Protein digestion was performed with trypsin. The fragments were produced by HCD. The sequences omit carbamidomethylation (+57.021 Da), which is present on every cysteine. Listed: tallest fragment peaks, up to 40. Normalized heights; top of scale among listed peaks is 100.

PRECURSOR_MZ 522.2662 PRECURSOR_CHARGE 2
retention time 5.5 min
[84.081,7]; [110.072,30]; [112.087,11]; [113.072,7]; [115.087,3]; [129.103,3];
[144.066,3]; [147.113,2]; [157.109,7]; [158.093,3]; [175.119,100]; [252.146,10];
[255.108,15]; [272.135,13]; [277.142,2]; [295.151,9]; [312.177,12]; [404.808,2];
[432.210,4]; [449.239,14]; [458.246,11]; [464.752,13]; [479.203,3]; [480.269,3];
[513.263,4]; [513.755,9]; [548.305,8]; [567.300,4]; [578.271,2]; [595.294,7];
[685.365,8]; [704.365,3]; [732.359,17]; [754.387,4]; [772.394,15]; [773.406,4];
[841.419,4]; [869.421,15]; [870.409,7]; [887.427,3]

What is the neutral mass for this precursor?
1042.518 Da, from (m/z − 1.00728) × 2.

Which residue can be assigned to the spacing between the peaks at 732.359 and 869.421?
Here the gap is 137.062, a match for histidine (H) with its residue mass of 137.059.

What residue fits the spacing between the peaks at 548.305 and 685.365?
The observed gap, 137.060, agrees with the residue mass of histidine (H), 137.059.

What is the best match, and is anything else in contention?
1. DRSHVHHR | 0.99

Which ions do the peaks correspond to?
110.07 -> imm(H); 112.09 -> imm(R-NH3); 157.11 -> y1-H2O; 158.09 -> y1-NH3; 175.12 -> y1; 255.11 -> b2-NH3; 272.14 -> b2; 295.15 -> y2-NH3; 312.18 -> y2; 432.21 -> y3-NH3; 449.24 -> y3; 464.75 -> y7 2+; 479.20 -> b4-NH3; 480.27 -> internal RSHV; 513.26 -> precursor-H2O 2+; 513.76 -> precursor-NH3 2+; 548.31 -> y4; 567.30 -> a5; 578.27 -> b5-NH3; 595.29 -> b5; 685.37 -> y5; 732.36 -> b6; 754.39 -> y6-H2O; 772.39 -> y6; 841.42 -> a7; 869.42 -> b7

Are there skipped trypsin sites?
Uncut after R2; total 1.